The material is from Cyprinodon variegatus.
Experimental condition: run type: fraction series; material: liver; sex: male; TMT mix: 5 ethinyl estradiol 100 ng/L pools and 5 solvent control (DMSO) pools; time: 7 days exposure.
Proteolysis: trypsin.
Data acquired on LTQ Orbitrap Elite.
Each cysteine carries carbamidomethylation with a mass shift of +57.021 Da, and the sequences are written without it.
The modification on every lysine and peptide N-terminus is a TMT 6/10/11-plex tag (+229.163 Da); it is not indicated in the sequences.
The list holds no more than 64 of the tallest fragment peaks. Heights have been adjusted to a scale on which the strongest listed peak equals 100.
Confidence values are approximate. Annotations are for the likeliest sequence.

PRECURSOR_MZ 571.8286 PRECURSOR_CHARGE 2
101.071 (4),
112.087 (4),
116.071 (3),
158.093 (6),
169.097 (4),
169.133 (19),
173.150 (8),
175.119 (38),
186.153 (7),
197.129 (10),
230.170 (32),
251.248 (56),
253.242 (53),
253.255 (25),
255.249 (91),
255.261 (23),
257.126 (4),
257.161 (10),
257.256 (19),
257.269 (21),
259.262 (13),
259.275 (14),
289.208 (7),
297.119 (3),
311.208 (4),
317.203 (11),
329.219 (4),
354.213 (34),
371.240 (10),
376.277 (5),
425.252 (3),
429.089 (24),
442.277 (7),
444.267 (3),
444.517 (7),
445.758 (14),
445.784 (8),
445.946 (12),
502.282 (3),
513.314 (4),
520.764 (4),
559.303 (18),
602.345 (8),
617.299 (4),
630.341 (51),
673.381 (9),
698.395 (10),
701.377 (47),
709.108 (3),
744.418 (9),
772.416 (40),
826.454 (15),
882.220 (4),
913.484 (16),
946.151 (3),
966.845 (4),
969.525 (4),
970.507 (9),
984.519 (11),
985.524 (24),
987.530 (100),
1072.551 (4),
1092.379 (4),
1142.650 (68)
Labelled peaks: 101.071 imm(Q), 112.087 imm(R-NH3), 158.093 y1-NH3, 175.119 y1, 230.170 tag ion, 257.126 internal GGAA, 257.161 y5++, 289.208 a1, 317.203 b1, 354.213 y3-NH3, 371.240 y3, 425.252 y4-NH3, 442.277 y4, 502.282 b3, 513.314 y5, 559.303 b4, 602.345 a5, 630.341 b5, 673.381 a6, 698.395 y8, 701.377 b6, 744.418 a7, 772.416 b7, 826.454 y9, 1142.650 precursor
Best hit: SQGGAAAPVR - near certain, 99%
Modifications: only the fixed ones
Elemental formula: C45[13C]4H84N15[15N]O15
Share of listed intensity explained: 41%
Bond coverage: 8 of 9
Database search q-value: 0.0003
Taxon: Cyprinodon variegatus
Order taken from the database: P8-V9